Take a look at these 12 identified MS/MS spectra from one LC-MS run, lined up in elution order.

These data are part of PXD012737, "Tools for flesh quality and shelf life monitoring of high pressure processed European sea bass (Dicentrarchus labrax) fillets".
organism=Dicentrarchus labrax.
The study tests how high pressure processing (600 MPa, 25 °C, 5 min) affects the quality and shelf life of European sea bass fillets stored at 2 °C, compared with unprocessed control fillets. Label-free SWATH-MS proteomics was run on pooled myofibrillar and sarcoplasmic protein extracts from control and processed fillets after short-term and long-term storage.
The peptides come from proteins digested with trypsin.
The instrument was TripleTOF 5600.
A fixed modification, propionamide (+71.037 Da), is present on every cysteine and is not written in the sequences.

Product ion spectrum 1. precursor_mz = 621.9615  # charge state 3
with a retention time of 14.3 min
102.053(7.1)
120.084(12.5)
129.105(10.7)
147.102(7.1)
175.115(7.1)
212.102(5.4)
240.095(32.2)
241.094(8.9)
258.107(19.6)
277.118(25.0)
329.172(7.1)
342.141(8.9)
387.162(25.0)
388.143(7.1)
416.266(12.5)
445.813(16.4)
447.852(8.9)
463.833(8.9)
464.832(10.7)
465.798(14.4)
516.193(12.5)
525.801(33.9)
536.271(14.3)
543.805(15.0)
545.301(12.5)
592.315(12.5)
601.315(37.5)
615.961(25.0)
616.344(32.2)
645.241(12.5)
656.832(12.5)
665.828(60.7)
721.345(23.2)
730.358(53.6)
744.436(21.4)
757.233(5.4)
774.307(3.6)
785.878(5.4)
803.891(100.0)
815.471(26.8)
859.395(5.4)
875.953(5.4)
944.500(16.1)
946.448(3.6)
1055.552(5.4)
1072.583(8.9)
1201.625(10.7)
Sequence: EQFEEEQEAKAELQR, 99%
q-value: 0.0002
Stretches of unproven order: E1-Q2, L13-R15
Explained peaks:
y13++: 803.891
y11++: 665.828
y12++: 730.358
y10++: 601.315
b2-H2O: 240.095
y5: 616.344
y7: 815.471
int(FE): 277.118
b3-H2O: 387.162
p-H2O+++: 615.961
y12-H2O++: 721.345
y6: 744.436
b2: 258.107
y8: 944.500
imm F: 120.084
y3: 416.266
int(EEEQ): 516.193
y4: 545.301
y10-H2O++: 592.315
b5-H2O: 645.241
y11-H2O++: 656.832
y10: 1201.625
y9: 1072.583
a1: 102.053
b3-NH3: 388.143
y14-NH3++: 859.395
y9-NH3: 1055.552
b6-H2O: 774.307

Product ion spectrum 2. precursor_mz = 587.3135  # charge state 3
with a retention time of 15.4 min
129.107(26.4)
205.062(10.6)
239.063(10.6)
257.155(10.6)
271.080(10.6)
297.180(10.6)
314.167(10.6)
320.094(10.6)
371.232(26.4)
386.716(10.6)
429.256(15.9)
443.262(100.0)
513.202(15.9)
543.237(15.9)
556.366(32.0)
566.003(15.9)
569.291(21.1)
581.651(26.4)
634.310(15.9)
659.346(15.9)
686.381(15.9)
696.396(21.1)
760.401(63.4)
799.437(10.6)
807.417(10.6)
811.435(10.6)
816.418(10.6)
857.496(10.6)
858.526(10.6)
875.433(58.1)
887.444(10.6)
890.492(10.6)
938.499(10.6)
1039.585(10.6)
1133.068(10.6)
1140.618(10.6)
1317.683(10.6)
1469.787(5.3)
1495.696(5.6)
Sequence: KLEKGESIDGM[+15.9949]IPAQK, 90%
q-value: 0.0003
Protein match: creatine kinase (ckmb, A0A8C4FDU7)
Stretches of unproven order: L2-E3, K4-S7, G10-I12, P13-Q15
Explained peaks:
y4: 443.262
y7: 760.401
y8: 875.433
b3: 371.232
b12++: 659.346
int(DGM[+15.9949]): 320.094
b7++: 386.716
b15++: 807.417
y8-CH4SO: 811.435
y15++: 816.418
b12: 1317.683

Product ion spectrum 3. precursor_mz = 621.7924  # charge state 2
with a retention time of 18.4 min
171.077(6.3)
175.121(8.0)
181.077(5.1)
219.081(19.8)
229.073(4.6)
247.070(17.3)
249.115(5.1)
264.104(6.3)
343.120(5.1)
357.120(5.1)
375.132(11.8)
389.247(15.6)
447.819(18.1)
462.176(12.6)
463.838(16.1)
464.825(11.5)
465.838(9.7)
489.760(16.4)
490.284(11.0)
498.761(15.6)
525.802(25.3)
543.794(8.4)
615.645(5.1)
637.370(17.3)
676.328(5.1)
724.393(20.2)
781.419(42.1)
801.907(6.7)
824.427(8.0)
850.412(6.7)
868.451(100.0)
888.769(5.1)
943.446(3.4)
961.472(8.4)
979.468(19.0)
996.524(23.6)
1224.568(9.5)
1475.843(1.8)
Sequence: DMQSGSFTTLR, 99%
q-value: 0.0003
Protein match: Nebulin (NEB, A0A8C4F3W3)
Stretches of unproven order: D1-M2, F7-T8, T9-L10
Explained peaks:
y8: 868.451
y7: 781.419
y9: 996.524
y6: 724.393
a2: 219.081
y9-NH3: 979.468
b2: 247.070
y5: 637.370
y9-H2O++: 489.760
y3: 389.247
y9++: 498.761
b3: 375.132
y1: 175.121
b3-H2O: 357.120

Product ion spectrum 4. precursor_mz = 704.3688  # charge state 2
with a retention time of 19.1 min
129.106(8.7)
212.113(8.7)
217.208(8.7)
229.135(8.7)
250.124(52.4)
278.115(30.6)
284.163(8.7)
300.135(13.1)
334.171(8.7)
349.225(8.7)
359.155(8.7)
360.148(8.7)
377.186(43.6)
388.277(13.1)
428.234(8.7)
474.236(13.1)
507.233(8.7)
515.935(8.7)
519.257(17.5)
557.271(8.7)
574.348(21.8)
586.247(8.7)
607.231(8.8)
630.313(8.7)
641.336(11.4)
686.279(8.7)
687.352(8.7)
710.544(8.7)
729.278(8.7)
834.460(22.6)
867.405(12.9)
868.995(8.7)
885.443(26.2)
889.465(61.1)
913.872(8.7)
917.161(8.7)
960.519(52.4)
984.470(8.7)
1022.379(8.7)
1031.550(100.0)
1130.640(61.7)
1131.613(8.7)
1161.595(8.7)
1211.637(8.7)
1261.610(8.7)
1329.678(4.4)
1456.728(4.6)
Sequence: NYVAAWEADKIK, 99%
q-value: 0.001
Protein match: Nebulin (NEB, A0A8C4F3W3)
Stretches of unproven order: N1-Y2, W6-E7, A8-I11
Explained peaks:
y9: 1031.550
y10: 1130.640
y7: 889.465
y8: 960.519
b3: 377.186
b2: 278.115
y5: 574.348
b5: 519.257
b11: 1261.610

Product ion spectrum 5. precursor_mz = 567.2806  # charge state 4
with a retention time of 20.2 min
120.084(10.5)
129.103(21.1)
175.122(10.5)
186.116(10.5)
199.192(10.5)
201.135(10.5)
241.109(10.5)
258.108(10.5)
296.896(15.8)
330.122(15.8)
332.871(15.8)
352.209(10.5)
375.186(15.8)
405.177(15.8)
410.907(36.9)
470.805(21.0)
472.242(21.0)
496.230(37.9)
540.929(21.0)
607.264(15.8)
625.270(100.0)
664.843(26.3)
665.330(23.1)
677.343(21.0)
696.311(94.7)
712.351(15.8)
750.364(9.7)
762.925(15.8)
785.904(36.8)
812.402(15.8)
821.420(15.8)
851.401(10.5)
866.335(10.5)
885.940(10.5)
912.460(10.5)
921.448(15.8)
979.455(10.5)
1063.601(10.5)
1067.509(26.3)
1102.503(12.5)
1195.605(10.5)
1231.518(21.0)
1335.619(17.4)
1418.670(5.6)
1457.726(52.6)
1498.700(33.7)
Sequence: LLKEDQAGKSEEELAECFR, 90%
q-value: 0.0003
Protein match: Troponin C, skeletal muscle (tnnc2.2, A0A8C4NRD4)
Stretches of unproven order: L1-E12, C17-F18
Explained peaks:
y4: 625.270
y5: 696.311
b13: 1457.726
y3: 496.230
b14++: 785.904
b12++: 664.843
y4-H2O: 607.264
b15-H2O++: 812.402
b15++: 821.420
imm F: 120.084
y1: 175.122
b16++: 885.940

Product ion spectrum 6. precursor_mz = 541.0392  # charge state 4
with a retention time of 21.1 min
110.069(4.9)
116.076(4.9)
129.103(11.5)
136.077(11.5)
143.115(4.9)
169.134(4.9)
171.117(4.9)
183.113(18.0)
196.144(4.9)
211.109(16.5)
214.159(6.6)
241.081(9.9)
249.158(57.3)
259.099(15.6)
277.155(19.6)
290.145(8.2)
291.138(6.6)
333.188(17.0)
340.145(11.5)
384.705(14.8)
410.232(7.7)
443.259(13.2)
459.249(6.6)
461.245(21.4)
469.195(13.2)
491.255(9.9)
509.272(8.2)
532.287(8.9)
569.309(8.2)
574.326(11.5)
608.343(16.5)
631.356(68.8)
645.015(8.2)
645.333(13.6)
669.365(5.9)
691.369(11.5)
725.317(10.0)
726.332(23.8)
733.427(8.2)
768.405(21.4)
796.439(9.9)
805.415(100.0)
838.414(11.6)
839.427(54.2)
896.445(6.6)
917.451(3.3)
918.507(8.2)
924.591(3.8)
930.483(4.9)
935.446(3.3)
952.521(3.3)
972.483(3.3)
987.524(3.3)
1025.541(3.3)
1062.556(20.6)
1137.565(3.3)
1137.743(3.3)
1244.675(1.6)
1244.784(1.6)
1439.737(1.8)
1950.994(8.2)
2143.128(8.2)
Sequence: [-17.0265]-QVEEEVKAKNALAHGLQSAR, 99%
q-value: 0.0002
Stretches of unproven order: E5-A8, N10-A11, L12-A13, S18-R20
Explained peaks:
y6: 631.356
y4: 461.245
y7: 768.405
a2: 183.113
y3: 333.188
b2: 211.109
y7++: 384.705
b4: 469.195
b3: 340.145
y5: 574.326
y11++: 569.309
b8: 896.445
imm H: 110.069
y9: 952.521
y19++: 1025.541

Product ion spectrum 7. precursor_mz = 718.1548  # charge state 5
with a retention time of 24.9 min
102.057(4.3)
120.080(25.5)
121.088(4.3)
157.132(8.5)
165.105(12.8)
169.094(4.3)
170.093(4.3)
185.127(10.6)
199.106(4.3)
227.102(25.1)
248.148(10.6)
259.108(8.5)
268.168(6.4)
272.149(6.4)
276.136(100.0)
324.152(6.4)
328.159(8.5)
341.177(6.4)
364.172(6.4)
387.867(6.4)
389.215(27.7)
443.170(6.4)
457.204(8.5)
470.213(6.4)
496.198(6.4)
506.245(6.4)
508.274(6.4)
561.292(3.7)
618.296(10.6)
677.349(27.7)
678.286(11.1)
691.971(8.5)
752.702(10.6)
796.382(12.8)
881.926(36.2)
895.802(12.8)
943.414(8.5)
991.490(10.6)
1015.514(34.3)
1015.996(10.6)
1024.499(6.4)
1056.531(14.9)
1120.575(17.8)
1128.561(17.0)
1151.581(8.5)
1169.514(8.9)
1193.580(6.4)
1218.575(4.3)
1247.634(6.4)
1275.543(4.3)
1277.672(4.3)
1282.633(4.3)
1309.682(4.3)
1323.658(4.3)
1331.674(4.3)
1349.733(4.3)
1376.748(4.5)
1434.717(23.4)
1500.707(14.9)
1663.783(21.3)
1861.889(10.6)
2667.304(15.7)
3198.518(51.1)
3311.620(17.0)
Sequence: FQLPETETKQEPEPAVVYQHDIGCRPSFNR, 90%
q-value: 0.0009
Protein match: Synaptopodin 2-like protein (myoz1a, A0A8C4EC90)
Stretches of unproven order: F1-Q2, P4-E5, T6-E11, P12-E13, P14-A15, Q19-H20, I22-R30
Explained peaks:
b2: 276.136
y27: 3198.518
y14++: 881.926
y17++: 1015.514
b3: 389.215
y17+++: 677.349
imm F: 120.080
int(PE): 227.102
y13: 1663.783
y9: 1120.575
y28: 3311.620
y19++: 1128.561
b9-H2O: 1056.531
y12: 1500.707
y10++: 618.296
y19+++: 752.702
y25+++: 991.490
y15: 1861.889
b2-NH3: 259.108
int(PAV): 268.168
y4-NH3: 506.245
imm E: 102.057
y10-NH3: 1218.575
b11: 1331.674

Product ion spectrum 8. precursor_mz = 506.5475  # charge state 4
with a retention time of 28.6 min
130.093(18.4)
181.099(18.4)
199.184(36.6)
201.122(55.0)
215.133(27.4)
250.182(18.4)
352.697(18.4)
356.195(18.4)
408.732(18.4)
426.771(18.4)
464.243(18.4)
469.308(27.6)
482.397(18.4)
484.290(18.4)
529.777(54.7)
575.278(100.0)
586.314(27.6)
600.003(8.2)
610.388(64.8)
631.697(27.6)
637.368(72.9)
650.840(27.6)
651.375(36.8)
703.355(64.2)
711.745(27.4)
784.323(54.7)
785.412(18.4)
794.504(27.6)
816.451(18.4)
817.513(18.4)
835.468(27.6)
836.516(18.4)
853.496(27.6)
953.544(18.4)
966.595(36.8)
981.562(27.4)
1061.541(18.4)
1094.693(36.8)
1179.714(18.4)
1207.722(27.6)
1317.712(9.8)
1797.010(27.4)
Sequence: ILRVQLELNQIKGEVDR, 90%
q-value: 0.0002
Stretches of unproven order: R3-L6, N9-Q10, I11-K12, G13-R17
Explained peaks:
y5: 575.278
y16+++: 637.368
y9++: 529.777
a2: 199.184
y10++: 586.314
y11++: 650.840
b10: 1207.722
y15: 1797.010
int(LNQ): 356.195
y7++: 408.732
b7++: 426.771
y8-NH3++: 464.243
int(NQIK): 484.290
y7: 816.451
a10: 1179.714

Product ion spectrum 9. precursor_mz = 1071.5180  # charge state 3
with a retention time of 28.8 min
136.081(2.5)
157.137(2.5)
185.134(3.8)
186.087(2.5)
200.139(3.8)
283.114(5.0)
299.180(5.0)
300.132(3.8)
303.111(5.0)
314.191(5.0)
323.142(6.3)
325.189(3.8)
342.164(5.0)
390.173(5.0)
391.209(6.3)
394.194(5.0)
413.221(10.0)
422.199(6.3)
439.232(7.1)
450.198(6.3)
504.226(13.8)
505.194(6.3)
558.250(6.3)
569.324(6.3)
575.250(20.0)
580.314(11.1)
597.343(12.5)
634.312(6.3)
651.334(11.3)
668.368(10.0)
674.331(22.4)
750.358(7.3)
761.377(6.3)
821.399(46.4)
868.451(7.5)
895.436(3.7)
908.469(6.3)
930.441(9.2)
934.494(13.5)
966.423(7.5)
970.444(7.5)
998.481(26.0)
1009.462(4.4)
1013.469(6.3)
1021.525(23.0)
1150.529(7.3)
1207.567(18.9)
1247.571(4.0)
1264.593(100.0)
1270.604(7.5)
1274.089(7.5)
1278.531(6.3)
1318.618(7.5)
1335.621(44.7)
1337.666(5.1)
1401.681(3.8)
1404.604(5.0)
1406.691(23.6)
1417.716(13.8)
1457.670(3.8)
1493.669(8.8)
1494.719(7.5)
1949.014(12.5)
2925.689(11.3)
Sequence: ALANNLACQGKYVSAGSSAAGGESLFVANHAY, 90%
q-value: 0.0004
Protein match: Fructose-bisphosphate aldolase (ALDOAA, E6ZH34)
Stretches of unproven order: A1-L6, C8-V13, S14-S18, G22-E23, H30-Y32
Explained peaks:
y12: 1264.593
y7: 821.399
y13: 1335.621
y14: 1406.691
y9: 1021.525
y6: 674.331
y5: 575.250
y11: 1207.567
y4: 504.226
b13: 1417.716
y8: 934.494
b6: 597.343
b7-NH3: 651.334
b6-NH3: 580.314
b7: 668.368
b19-H2O++: 930.441
y13-NH3: 1318.618
int(CQ): 303.111
y3: 390.173
y12-NH3: 1247.571
int(ANN): 300.132
b18-NH3++: 895.436
int(AN): 186.087

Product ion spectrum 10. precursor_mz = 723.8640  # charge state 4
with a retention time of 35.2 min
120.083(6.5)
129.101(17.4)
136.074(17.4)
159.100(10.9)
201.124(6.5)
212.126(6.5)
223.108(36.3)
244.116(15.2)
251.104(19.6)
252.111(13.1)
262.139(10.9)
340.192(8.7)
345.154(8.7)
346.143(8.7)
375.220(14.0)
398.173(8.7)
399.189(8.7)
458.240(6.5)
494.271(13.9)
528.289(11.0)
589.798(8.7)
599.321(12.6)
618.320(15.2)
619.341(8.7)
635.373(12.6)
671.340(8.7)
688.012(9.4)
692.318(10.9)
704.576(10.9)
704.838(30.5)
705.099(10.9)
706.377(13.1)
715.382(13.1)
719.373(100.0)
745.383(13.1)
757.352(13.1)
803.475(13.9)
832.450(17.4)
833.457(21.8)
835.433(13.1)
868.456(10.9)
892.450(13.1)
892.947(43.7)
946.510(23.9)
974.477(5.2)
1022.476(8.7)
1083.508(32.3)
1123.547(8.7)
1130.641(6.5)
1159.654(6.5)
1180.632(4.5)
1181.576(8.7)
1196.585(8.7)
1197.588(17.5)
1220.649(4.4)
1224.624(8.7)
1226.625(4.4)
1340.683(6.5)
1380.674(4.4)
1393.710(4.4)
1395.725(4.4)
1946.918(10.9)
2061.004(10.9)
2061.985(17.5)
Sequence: GKAEAHFSLVHYAGTVDYNITGWLDK, 90%
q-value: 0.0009
Stretches of unproven order: G1-Y12, A13-D17, G22-W23, D25-K26
Explained peaks:
y6: 719.373
y8: 946.510
y1-H2O: 129.101
imm Y: 136.074
y7: 832.450
y5: 618.320
y3: 375.220
b17++: 892.450
y2: 262.139
b18: 1946.918
b19: 2061.004
int(TGW): 345.154
b19-NH3++: 1022.476
imm F: 120.083
int(ITGW): 458.240
b12: 1340.683
b13-H2O: 1393.710

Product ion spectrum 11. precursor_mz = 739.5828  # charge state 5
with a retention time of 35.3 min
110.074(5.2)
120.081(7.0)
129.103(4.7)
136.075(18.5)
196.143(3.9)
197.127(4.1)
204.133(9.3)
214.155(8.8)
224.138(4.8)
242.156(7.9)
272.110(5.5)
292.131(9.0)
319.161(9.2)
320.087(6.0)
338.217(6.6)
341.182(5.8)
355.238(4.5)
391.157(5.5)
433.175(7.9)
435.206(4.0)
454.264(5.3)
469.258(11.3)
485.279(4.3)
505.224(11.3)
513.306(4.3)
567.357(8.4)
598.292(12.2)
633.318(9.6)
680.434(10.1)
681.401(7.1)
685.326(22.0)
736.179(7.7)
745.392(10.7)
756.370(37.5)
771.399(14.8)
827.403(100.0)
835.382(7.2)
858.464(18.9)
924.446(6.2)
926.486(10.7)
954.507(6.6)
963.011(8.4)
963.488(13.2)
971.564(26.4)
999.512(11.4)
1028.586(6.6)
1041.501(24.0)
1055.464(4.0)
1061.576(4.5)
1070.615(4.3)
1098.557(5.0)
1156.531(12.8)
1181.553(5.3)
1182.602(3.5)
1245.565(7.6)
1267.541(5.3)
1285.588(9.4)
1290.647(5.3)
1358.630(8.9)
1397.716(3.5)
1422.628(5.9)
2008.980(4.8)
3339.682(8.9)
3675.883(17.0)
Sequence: QLLFTADDRIKPCIGGVILFHETMYQKADDGK, 90%
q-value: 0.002
Stretches of unproven order: Q1-L3, F4-I14, G15-F20, Y25-Q26, A28-D29, G31-K32
Explained peaks:
imm Y: 136.075
b7-H2O: 771.399
y10: 1156.531
y5: 505.224
y6: 633.318
y11: 1285.588
y2: 204.133
y3: 319.161
y29: 3339.682
a2: 214.155
p-NH3^5: 736.179
imm F: 120.081
y8: 924.446
y12: 1422.628
y11-H2O: 1267.541
imm H: 110.074
b2-H2O: 224.138
y18: 2008.980
y1-H2O: 129.103
b3: 355.238
b4-NH3: 485.279
y9: 1055.464

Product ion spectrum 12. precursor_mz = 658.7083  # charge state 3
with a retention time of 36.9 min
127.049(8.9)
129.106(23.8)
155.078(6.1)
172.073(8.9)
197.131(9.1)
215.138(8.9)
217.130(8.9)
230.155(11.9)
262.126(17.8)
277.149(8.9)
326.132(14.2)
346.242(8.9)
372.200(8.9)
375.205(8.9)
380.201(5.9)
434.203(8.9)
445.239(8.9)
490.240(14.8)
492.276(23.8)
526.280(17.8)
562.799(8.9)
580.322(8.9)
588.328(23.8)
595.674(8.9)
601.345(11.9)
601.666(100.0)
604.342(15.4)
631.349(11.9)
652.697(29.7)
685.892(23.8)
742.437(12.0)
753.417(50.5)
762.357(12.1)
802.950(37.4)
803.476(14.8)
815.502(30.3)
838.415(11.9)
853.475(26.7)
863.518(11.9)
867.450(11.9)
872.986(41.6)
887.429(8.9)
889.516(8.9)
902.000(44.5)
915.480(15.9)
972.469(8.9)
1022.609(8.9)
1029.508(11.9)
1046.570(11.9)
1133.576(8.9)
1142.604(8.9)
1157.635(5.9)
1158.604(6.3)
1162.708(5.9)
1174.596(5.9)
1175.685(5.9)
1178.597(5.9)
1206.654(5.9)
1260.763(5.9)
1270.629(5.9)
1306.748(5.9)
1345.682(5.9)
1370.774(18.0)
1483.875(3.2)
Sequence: TKFNLPVDMLNLELAKK, 90%
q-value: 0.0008
Protein match: Nebulin (NEB, A0A8C4F3W3)
Stretches of unproven order: T1-K2, F3-N4, P6-D8, M9-L10, N11-L14, A15-K17
Explained peaks:
y15++: 872.986
y7: 815.502
p-H2O+++: 652.697
y12++: 685.892
y12: 1370.774
b8: 915.480
b5: 604.342
y13++: 742.437
b9-NH3: 1029.508
y3: 346.242
int(FNL): 375.205
b10++: 580.322
b10-NH3: 1142.604
y10-NH3: 1157.635
y13: 1483.875